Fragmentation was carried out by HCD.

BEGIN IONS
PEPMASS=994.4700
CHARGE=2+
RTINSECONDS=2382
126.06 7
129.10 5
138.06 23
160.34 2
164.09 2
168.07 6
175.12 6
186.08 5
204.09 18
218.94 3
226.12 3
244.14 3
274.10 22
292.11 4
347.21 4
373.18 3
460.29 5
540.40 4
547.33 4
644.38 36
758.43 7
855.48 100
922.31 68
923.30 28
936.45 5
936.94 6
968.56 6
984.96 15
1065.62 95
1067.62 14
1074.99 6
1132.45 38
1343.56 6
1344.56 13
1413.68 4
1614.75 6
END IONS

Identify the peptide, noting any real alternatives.
1) KEC(+57.02)TEC(+57.02)DPLPNPSLTAR (0.99)

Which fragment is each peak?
{"y1+": 175.12, "y3+": 347.21, "y4+": 460.29, "y5+": 547.33, "y6+": 644.38, "y7+": 758.43, "y8+": 855.48, "y9+": 968.56, "y10+": 1065.62, "b11+": 1344.56}